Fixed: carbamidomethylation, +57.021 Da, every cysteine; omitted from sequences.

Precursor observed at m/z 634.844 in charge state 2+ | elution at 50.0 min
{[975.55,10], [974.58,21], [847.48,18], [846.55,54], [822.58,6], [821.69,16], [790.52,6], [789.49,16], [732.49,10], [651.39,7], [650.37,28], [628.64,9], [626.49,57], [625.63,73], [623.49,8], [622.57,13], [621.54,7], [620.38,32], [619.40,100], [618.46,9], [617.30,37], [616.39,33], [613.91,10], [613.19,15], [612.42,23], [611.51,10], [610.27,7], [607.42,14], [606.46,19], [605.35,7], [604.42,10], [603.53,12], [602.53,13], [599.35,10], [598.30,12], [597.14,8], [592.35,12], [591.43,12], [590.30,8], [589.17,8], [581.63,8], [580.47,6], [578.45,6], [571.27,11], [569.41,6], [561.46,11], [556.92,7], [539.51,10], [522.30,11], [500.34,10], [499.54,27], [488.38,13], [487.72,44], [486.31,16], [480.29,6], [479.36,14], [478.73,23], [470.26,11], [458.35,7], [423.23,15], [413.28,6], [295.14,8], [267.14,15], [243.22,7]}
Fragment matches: 522.30 [y4] | 619.40 [y5] | 732.49 [y6] | 789.49 [y7] | 846.55 [y8] | 974.58 [y9] | 487.72 [y9++] | 561.46 [y10++] | 295.14 [b2] | 423.23 [b3] | 480.29 [b4] | 650.37 [b6] | 267.14 [a2] | 625.63 [prec-H2O++] | 620.38 [y5 iso1] | 651.39 [b6 iso1] | 790.52 [y7 iso1] | 847.48 [y8 iso1] | 975.55 [y9 iso1]
Proposed peptide: FFQGGLPSFLR
Reliability: near certain
Modified residues: none | Bonds covered: 7 of 10 | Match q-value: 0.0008 | Order not fixed by the main ion series: S8-R11

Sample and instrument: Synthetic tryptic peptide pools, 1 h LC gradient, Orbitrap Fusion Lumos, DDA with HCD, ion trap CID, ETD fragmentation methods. Recorded for this sample: run type: standard; material: synthetic tryptic peptide pool. The data were collected using CID fragmentation. The fragment scans are low resolution (about ±0.5 m/z). The peptides are synthetic standards.